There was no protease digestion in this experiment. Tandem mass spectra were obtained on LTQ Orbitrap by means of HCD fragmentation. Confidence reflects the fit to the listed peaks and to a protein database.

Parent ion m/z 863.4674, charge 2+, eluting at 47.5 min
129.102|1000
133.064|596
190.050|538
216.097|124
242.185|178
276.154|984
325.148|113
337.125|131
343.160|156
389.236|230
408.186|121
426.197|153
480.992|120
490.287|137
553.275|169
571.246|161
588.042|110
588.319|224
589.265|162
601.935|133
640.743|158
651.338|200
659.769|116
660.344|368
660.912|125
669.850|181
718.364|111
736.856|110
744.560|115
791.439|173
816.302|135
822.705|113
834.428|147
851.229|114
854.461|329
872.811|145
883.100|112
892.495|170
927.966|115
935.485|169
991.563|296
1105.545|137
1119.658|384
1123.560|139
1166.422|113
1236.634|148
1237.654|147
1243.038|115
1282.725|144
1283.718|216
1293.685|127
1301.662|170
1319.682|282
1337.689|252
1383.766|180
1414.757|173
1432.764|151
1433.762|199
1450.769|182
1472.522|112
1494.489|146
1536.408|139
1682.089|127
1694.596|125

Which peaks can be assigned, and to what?
242.185 -> IK internal, 276.154 -> y2, 325.148 -> b4-H2O, 343.160 -> b4, 389.236 -> y3, 426.197 -> b5-H2O, 490.287 -> y4, 553.275 -> b11-H2O++, 589.265 -> b6-H2O, 660.344 -> b13-H2O++, 791.439 -> y7, 834.428 -> b8, 854.461 -> parent-H2O++, 892.495 -> y8, 935.485 -> b9, 991.563 -> y9, 1105.545 -> b11-H2O, 1119.658 -> y10, 1123.560 -> b11, 1236.634 -> b12, 1237.654 -> b12 isotope, 1282.725 -> y11, 1283.718 -> y11 isotope, 1319.682 -> b13-H2O, 1337.689 -> b13, 1383.766 -> y12, 1432.764 -> b14-H2O, 1433.762 -> b14-NH3, 1450.769 -> b14

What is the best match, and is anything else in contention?
SGPTTYKVTSTLTIKE, 99%

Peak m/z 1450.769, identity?
The ion b14 gives the peak at m/z 1450.769; it corresponds to the first 14 residues (SGPTTYKVTSTLTI), charge 1+.